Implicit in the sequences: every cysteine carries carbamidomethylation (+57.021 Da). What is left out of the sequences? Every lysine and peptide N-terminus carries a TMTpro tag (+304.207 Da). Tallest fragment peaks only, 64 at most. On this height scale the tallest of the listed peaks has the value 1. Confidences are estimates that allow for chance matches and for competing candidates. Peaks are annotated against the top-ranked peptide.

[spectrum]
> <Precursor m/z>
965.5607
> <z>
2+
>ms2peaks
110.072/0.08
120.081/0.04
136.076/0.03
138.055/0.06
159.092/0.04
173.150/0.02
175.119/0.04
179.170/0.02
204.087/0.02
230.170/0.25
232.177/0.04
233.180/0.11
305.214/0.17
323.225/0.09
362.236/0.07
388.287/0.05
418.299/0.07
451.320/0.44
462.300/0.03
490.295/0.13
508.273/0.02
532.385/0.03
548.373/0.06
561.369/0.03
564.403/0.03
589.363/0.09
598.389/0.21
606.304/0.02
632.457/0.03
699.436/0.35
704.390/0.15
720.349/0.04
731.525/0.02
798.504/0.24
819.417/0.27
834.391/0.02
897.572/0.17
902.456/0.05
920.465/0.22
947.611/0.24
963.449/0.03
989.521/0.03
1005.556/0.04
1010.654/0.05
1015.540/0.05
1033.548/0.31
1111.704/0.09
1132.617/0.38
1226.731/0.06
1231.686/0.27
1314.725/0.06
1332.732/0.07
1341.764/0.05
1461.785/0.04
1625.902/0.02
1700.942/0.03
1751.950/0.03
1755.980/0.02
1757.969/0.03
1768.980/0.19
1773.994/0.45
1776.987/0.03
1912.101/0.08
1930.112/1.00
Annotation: y1 451.320, y2 598.389, y3 699.436, y4 798.504, y5 897.572, y6 1010.654, y7 1111.704, y8 1226.731, y9 1341.764, b1 362.236, b2 490.295, b3 589.363, b4 704.390, b5 819.417, b6 920.465, b7 1033.548, b8 1132.617, b9 1231.686, b10 1332.732, b6-H2O 902.456, b7-H2O 1015.540, b10-H2O 1314.725, b11-H2O 1461.785, a2 462.300, a3 561.369, a7 1005.556, p 1930.112, Imm-F 120.081, cleaved tag 305.214
What it could be:
1. GQVDDTIVVTFK, firm
Modifications: only the fixed ones | Elemental formula: C75[13C]14H146N16[15N]4O26 | Explained intensity: 68% | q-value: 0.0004 | Organism: Python bivittatus | Measured neutral mass: 1929.107 Da

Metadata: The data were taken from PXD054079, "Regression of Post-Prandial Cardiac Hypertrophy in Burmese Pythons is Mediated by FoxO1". The sample is from Python bivittatus. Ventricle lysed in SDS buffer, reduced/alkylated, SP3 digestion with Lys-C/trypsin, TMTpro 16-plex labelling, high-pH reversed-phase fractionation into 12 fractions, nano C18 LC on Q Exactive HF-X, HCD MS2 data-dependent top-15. The sample: material: heart ventricle tissue; mixed: pooled feeding timepoints (TMT multiplex). The peptides result from digestion with trypsin. Mass spectrometer: Q Exactive HF-X. The peak lists were processed by MaxQuant, which moves fragments of known charge to their 1+ m/z.